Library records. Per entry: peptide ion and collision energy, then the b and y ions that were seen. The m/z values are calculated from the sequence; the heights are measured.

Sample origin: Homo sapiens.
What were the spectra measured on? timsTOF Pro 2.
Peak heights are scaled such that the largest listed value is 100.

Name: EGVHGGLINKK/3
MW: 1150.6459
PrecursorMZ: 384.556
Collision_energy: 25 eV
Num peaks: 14
275.208 69 y2
308.213 84 y5++
382.208 58 b8++
389.251 63 y3
433.764 80 y8++
502.335 71 y4
503.277 77 b10++
511.809 57 y10++
537.242 52 b6
615.419 63 y5
650.326 33 b7
672.440 19 y6
729.462 100 y7
866.521 52 y8

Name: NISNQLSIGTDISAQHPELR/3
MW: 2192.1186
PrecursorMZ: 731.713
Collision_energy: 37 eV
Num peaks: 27
315.166 23 b3
429.209 31 b4
469.246 79 y8++
514.298 98 y4
525.788 41 y9++
557.268 16 b5
583.302 36 y10++
633.826 28 y11++
651.357 55 y5
662.336 90 y12++
670.352 29 b6
718.878 100 y13++
757.384 26 b7
762.394 75 y14++
779.416 61 y6
818.936 33 y15++
850.453 12 y7
882.966 48 y16++
937.485 45 y8
939.987 50 y17++
983.503 59 y18++
1050.569 29 y9
1143.564 22 b11
1165.596 30 y10
1256.648 23 b12
1323.665 20 y12
1523.781 29 y14

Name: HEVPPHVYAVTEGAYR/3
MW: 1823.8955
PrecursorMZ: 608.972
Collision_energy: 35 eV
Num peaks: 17
349.174 62 b6++
366.177 33 b3
515.759 92 b9++
560.283 46 b5
565.293 68 b10++
595.283 75 y5
681.844 93 y12++
696.331 42 y6
730.370 100 y13++
795.400 68 y7
796.410 32 b7
866.437 51 y8
1029.500 31 y9
1030.510 60 b9
1128.568 34 y10
1129.579 35 b10
1265.627 37 y11

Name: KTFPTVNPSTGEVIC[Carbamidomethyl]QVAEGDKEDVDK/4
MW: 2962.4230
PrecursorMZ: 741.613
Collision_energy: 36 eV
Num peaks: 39
230.150 27 b2
262.140 23 y2
361.208 26 y3
377.218 33 b3
453.214 27 y8++
474.271 29 b4
476.235 26 y4
486.761 37 b9++
565.796 35 b11++
575.319 72 b5
602.788 19 y11++
605.278 28 y5
630.317 16 b12++
674.387 34 b6
679.851 44 b13++
733.373 17 y6
746.833 70 y13++
788.430 100 b7
803.375 26 y14++
816.409 46 b15++
848.400 33 y7
852.909 25 y15++
905.421 13 y8
917.430 43 y16++
945.941 46 y17++
972.515 18 b9
996.465 43 y18++
1034.464 17 y9
1039.981 41 y19++
1073.563 16 b10
1088.507 30 y20++
1105.501 35 y10
1130.584 24 b11
1145.529 45 y21++
1204.569 24 y11
1259.627 24 b12
1332.628 7 y12
1492.658 14 y13
1605.742 21 y14

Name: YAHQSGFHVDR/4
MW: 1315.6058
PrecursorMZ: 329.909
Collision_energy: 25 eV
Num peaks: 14
263.640 35 y4++
290.146 34 y2
337.174 37 y5++
365.685 36 y6++
372.167 24 b3
389.214 100 y3
409.201 35 y7++
464.707 31 b8++
526.273 32 y4
673.342 17 y5
730.363 28 y6
817.395 39 y7
928.406 18 b8
945.454 28 y8

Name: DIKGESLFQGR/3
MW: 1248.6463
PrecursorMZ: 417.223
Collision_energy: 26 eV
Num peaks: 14
232.140 41 y2
254.137 82 y4++
360.199 100 y3
414.235 36 b4
447.227 4 y8++
507.267 93 y4
511.275 27 y9++
543.277 50 b5
620.352 28 y5
630.309 51 b6
707.383 29 y6
743.393 31 b7
836.426 31 y7
893.448 27 y8

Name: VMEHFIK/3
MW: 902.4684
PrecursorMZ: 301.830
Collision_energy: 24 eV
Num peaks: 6
260.197 87 y2
402.707 57 y6++
407.265 53 y3
497.218 34 b4
544.324 55 y4
673.367 100 y5

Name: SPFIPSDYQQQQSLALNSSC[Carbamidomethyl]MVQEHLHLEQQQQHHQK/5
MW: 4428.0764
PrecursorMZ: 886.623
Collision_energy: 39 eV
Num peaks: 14
332.160 61 b3
445.245 100 b4
744.356 43 b7
907.420 36 b8
933.465 14 y7
974.480 48 y15++
1024.014 64 y16++
1035.478 34 b9
1089.535 38 y17++
1163.537 27 b10
1169.550 21 y18++
1190.566 52 y9
1213.066 47 y19++
1370.146 39 y22++

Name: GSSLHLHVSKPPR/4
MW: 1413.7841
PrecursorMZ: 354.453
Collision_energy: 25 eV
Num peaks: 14
272.172 21 y2
342.214 31 y6++
369.224 100 y3
410.743 27 y7++
467.285 36 y8++
482.236 23 b5
497.319 54 y4
535.815 40 y9++
584.352 33 y5
635.873 25 y11++
683.420 61 y6
732.379 22 b7
820.479 37 y7
933.563 11 y8

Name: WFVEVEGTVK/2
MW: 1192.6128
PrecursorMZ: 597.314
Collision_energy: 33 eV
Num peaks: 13
246.181 63 y2
334.155 33 b2
404.250 54 y4
433.223 24 b3
533.293 27 y5
562.266 31 b4
632.361 44 y6
661.334 18 b5
761.404 74 y7
790.377 27 b6
860.472 100 y8
1007.541 55 y9
1047.515 18 b9

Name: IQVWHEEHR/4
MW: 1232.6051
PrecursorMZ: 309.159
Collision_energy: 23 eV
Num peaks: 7
312.178 30 y2
354.165 100 y5++
441.220 41 y3
447.204 31 y6++
570.263 78 y4
707.322 60 y5
893.401 34 y6

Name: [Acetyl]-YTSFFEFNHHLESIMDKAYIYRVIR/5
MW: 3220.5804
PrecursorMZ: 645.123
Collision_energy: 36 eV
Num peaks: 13
288.203 10 y2
353.722 56 y5++
527.314 24 y8++
608.259 17 b9++
706.436 100 y5
733.330 6 b11++
797.852 15 b12++
814.453 9 y13++
819.520 27 y6
935.516 12 y15++
1053.620 11 y8
1084.991 15 b17++
1215.510 1 b9